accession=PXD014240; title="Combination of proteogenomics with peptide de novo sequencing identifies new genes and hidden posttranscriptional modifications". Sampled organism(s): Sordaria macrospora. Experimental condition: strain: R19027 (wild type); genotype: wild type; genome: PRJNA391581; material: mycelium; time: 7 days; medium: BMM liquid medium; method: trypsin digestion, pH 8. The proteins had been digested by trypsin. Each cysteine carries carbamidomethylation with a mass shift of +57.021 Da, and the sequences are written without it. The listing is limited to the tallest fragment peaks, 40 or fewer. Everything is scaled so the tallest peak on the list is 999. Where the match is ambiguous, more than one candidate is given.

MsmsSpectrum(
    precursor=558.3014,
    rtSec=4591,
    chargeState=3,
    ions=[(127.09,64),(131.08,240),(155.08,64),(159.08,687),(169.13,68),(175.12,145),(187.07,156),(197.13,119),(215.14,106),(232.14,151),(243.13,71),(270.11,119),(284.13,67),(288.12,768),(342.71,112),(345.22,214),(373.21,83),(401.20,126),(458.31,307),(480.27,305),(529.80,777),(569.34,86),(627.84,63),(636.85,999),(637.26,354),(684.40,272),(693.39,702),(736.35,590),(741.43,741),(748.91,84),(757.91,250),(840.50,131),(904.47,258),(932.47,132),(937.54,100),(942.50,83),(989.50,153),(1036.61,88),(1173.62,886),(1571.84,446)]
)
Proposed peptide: TGEIVDVPVGPELLGR and a sodium ion in place of a proton (+21.982 Da), position not fixed by the fragments, probability 90%
From protein: ATP synthase subunit alpha (SMACR_05959, A0A8S8ZW40); Position in protein: 132-147; Measured neutral mass: 1671.882 Da
Matched peaks: 127.09 GP-CO internal, 131.08 a2, 155.08 GP internal, 159.08 b2, 169.13 VP-CO internal, 175.12 y1, 187.07 GE internal, 197.13 VP internal, 215.14 EI-CO internal, 232.14 y2, 243.13 EI internal, 270.11 b3-H2O, 284.13 GPE internal, 288.12 b3, 342.71 y6++, 345.22 y3, 373.21 a4, 401.20 b4, 458.31 y4, 569.34 y5-H2O, 636.85 y12++, 684.40 y6, 693.39 y13++, 736.35 b7, 741.43 y7, 748.91 y14-H2O++, 757.91 y14++, 840.50 y8, 904.47 a9, 932.47 b9, 937.54 y9, 989.50 b10, 1036.61 y10, 1173.62 y11, 1571.84 y15